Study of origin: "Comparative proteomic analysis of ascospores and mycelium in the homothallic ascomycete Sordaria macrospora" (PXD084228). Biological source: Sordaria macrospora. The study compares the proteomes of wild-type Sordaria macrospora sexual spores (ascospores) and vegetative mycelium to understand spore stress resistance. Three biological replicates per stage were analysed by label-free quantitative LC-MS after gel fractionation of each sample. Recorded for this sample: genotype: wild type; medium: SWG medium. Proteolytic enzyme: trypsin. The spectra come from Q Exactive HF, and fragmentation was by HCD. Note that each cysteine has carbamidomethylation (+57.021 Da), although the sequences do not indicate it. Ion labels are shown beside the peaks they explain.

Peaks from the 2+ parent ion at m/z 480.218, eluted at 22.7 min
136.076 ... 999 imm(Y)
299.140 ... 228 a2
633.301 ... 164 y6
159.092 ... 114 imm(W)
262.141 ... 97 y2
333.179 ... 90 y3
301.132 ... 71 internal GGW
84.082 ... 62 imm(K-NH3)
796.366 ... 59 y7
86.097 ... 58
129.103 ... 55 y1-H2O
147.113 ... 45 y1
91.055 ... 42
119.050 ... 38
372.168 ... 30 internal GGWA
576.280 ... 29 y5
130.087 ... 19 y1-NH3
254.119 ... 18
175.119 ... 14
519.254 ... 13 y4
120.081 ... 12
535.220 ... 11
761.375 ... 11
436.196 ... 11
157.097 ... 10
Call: YYGGWADK
Conf.: high, 99%
Chemical formula: C46H58N10O13; Intensity explained: 90%; Backbone bonds with an ion: 7 of 7; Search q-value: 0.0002; Source protein: Aldehyde dehydrogenase (SMACR_08869, A0A8S8ZEQ2); Protein positions: 129-136; Order not fixed by the main ion series: none